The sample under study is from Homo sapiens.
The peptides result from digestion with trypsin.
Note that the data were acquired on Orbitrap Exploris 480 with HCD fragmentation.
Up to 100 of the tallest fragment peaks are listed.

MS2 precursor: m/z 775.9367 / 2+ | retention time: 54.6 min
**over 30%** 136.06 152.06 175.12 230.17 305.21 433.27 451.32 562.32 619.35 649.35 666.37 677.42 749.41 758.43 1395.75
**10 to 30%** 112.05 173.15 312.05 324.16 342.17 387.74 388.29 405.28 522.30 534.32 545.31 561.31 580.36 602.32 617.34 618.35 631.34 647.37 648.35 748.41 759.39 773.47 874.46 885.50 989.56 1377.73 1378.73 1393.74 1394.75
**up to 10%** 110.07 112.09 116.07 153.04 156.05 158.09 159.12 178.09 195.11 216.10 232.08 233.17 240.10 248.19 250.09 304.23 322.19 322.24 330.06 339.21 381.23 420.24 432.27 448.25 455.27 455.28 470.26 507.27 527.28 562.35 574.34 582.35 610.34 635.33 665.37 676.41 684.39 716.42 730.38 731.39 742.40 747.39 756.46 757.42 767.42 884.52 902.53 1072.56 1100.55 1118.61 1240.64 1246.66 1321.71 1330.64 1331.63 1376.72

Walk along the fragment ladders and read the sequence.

Converting the precursor at m/z 775.9367 (2+) to neutral mass gives 1549.859 Da.

In the y series, reading runs from the C-terminus and begins at water plus a proton (19.018):
y1 451.32: +432.30 = K(+304.21)
y2 580.36: +129.04 = E
y3 677.42: +97.06 = P
y5 902.53: +225.11 = a gap that fits P + Q (order open)
y6 989.56: +87.03 = S
y7 1118.61: +129.05 = E
Gap from the last y ion to MH+: 432.26 = Q with the terminal +304.21

b ions, from the N-terminus, starting at a proton (1.007):
b1 433.27: +432.26 = Q with the terminal +304.21
b2 562.32: +129.05 = E
b3 649.35: +87.03 = S
b5 874.46: +225.11 = a gap that fits P + Q (order open)
b7 1100.55: +226.09 = a gap that fits E + P (order open)
Remaining mass between the last b ion and MH+ - H2O: 432.31 = K(+304.21)

That gives (+304.21)-QES[gap 225.11]PEK(+304.21); these steps do not settle the rest.

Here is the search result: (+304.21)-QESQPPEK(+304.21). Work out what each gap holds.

Gap 225.11 -> QP (225.111)
Peptide mass: 1549.860 Da (calculated).

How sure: 99%
Peak identities: whole tag 305.21; PPE internal 324.16; y4(2+) 387.74; a1 405.28; b1 433.27; y1 451.32; a2 534.32; b2 562.32; y2-H2O 562.35; y2 580.36; b3-H2O 631.34; b3 649.35; y3 677.42; y4-H2O 756.46; b4-H2O 759.39; parent-NH3(2+) 767.42; b5 874.46; y5-H2O 884.52; y5-NH3 885.50; y5 902.53; y6 989.56; a7 1072.56; b7 1100.55; y7 1118.61